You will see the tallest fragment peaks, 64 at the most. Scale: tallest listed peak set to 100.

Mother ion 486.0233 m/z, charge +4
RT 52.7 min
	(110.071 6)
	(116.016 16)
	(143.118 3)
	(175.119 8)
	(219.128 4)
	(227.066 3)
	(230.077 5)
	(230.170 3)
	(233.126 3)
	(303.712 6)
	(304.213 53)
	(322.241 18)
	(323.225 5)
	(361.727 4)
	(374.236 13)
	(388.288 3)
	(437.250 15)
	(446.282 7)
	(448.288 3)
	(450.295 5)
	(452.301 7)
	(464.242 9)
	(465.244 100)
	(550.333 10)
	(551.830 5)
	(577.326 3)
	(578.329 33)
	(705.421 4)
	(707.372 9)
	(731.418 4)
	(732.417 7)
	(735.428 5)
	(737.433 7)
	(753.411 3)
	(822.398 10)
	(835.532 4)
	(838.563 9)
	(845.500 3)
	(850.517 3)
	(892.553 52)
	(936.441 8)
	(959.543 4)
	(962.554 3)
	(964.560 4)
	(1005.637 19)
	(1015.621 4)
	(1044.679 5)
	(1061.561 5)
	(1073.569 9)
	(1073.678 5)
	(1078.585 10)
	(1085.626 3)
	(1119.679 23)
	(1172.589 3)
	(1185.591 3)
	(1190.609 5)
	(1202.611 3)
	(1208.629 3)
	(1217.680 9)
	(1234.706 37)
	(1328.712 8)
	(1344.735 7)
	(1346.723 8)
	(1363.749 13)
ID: (tmtpro)-C(cam)LEDNLGIDK(tmtpro)R, 99%
Modified residues: a TMTpro tag on the N-terminus, carbamidomethylation on C1 and a TMTpro tag on K10
Cleavages seen: 10 of 10
Fragment ions: 175.12 y1; 230.08 internal-DN; 304.21 y2^2+; 361.73 y3^2+; 437.25 a1; 465.24 b1; 550.33 a2; 551.83 y7-NH3^2+; 578.33 b2; 705.42 y3-NH3; 707.37 b3; 822.40 b4; 835.53 y4; 892.55 y5; 936.44 b5; 1005.64 y6; 1119.68 y7; 1202.61 b8-NH3; 1217.68 y8-NH3; 1234.71 y8; 1346.72 y9-NH3; 1363.75 y9

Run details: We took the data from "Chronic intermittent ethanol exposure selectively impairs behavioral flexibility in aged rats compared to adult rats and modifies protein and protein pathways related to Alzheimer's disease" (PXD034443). The specimen is from Rattus norvegicus. Digested with trypsin. Note that the instrument was Q Exactive HF.